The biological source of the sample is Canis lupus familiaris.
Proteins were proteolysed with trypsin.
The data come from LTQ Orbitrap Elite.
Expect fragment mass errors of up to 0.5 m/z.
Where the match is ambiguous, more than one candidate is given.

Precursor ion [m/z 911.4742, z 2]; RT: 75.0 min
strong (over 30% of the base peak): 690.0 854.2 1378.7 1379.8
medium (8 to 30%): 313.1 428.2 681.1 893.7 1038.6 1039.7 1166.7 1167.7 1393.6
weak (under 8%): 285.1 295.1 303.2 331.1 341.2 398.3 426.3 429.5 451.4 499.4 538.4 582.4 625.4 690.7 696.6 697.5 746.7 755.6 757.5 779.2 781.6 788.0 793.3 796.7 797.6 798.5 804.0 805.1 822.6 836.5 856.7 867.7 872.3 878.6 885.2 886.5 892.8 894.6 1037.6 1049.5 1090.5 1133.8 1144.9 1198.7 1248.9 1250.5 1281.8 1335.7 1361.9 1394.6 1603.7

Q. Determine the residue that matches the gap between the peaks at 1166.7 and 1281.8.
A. The residue mass of aspartate (D) is 115.0, which matches the gap of 115.1.

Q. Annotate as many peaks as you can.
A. 451.4 y3, 538.4 y4, 625.4 y5, 797.6 y7, 1038.6 y9, 1166.7 y10, 1281.8 y11, 1378.7 y12, 690.0 y12(2+), 854.2 y15(2+), 331.1 b3, 1361.9 y12-17, 681.1 y12-18(2+), 313.1 b3-18, 426.3 b4-18, 303.2 a3, 798.5 y7 M+1, 1039.7 y9 M+1, 1167.7 y10 M+1, 1379.8 y12 M+1

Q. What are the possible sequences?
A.
- DNTIPDKQITASSIYR | almost certain, 99%

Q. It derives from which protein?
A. Milk fat globule EGF and factor V/VIII domain containing (A0A8C0PTI4), residues 268 to 283 (shared; other genes: 3).